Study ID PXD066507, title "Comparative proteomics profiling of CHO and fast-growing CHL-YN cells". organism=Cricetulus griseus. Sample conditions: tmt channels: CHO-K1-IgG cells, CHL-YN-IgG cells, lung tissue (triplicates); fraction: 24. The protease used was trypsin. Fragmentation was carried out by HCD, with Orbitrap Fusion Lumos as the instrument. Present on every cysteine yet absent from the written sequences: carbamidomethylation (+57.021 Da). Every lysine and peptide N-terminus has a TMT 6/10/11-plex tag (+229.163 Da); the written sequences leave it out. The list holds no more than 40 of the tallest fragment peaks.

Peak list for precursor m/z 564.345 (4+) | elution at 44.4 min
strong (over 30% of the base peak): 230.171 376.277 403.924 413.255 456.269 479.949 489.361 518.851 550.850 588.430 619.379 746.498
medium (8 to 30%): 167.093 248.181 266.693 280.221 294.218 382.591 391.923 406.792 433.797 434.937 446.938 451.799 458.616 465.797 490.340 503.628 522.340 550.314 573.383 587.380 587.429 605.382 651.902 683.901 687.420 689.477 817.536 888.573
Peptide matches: {"KPM[+15.9949]VLGHEAAGTVIK": "99%"}
Monoisotopic mass: 2253.3487 Da
Intensity explained: 64%
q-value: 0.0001
Measured neutral mass: 2253.351 Da
Order not shown by the fragments: P2-V4
Matched peaks: y2 = 489.361 | b6 2+ = 550.850 | y1 = 376.277 | b8 3+ = 456.269 | b7 2+ = 619.379 | y3 = 588.430 | y5 = 746.498 | b7 3+ = 413.255 | cleaved tag = 230.171 | b9 3+ = 479.949 | b5 2+ = 522.340 | y6 = 817.536 | y4 = 689.477 | b8 2+ = 683.901 | b1 = 587.429 | b4 2+ = 465.797 | b1 2+ = 294.218 | y7 = 888.573 | b10 3+ = 503.628